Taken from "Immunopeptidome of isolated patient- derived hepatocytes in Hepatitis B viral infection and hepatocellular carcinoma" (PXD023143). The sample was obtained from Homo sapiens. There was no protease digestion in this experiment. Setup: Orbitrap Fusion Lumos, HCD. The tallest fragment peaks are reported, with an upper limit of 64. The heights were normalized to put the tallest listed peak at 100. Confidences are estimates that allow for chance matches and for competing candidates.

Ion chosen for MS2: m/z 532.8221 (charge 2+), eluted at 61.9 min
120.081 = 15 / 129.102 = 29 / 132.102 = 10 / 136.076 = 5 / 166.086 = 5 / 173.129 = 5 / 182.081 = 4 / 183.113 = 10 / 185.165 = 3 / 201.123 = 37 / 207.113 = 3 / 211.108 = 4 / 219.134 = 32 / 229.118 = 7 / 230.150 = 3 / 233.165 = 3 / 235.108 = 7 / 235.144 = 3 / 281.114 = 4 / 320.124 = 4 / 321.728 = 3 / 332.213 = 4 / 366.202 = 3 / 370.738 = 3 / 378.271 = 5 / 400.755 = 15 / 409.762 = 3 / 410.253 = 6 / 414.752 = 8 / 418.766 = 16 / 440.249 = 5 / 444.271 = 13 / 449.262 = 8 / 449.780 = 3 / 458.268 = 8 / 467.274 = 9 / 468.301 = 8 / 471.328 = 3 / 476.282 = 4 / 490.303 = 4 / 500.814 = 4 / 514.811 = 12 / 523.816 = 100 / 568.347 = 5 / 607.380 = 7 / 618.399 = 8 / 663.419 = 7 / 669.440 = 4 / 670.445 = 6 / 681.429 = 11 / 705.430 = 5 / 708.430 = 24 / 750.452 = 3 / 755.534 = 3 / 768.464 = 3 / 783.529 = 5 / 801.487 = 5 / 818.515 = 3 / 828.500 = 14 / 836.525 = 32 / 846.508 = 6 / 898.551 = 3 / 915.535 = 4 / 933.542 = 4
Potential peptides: {"EVKTKLFSL": "99%"}
Formula: C50H85N11O14 | Monoisotopic mass: 1063.6277 Da | Precursor error: +1.8 ppm | Matched intensity: 65% | Bonds covered: 7 of 8 | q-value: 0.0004 | Source protein: Interferon regulatory factor 5 (IRF5, Q13568) | Organism: Homo sapiens
Peak labels: [(132.102, "y_1"), (219.134, "y_2"), (366.202, "y_3"), (607.380, "y_5"), (708.430, "y_6"), (836.525, "y_7"), (418.766, "y_7^2"), (468.301, "y_8^2"), (229.118, "b_2"), (846.508, "b_7"), (933.542, "b_8"), (467.274, "b_8^2"), (818.515, "y_7-18"), (409.762, "y_7-18^2"), (410.253, "y_7-17^2"), (211.108, "b_2-18"), (440.249, "b_4-18"), (568.347, "b_5-18"), (681.429, "b_6-18"), (828.500, "b_7-18"), (414.752, "b_7-18^2"), (915.535, "b_8-18"), (201.123, "a_2"), (523.816, "prec-18^2"), (207.113, "FS-28 internal"), (230.150, "KT internal"), (235.108, "FS internal"), (471.328, "KTKL internal"), (490.303, "TKLF internal"), (120.081, "Imm-F")]